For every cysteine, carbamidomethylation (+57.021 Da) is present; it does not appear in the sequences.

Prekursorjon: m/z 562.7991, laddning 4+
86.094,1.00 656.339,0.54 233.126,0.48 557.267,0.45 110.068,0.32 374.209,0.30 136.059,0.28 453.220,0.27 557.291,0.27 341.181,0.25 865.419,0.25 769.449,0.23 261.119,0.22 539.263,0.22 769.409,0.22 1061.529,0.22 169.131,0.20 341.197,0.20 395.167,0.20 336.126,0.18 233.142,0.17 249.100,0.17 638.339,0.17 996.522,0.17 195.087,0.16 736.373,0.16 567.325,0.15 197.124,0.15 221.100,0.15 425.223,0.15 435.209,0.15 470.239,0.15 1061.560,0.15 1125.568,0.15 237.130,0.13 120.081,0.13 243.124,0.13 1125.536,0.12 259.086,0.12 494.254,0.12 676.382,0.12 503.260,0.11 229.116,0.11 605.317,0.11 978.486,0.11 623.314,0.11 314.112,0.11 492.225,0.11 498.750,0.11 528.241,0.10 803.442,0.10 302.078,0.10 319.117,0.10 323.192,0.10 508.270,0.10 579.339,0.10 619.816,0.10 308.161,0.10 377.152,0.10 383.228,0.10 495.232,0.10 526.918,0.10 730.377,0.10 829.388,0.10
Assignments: 341.197 (y3), 470.239 (y4), 557.267 (y5), 656.339 (y6), 769.409 (y7), 374.209 (b3), 503.260 (b4), 498.750 (b8²⁺), 1125.536 (b9), 619.816 (b10²⁺), 453.220 (y4-NH3), 539.263 (y5-H2O), 638.339 (y6-H2O), 425.223 (b7-H2O²⁺), 978.486 (b8-H2O), 1061.529 (b9-CH4SO), 86.094 (imm L/I)
Top hit: M(ox)LLEQHVEELAGIIVSEHGK, secure, 99%
Elemental formula: C98H162N26O32S | Precursor error: +4.6 ppm | Intensity explained: 38% | Bonds covered: 10 of 19 | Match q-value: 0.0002 | Stretches of unproven order: M1-L3, Q5-E8, A11-I13, H18-K20

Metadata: Origin (species): Klebsiella pneumoniae. Sample conditions: extract: phosphopeptide enrichment. The peptides come from proteins digested with trypsin. The instrument used was TripleTOF 5600.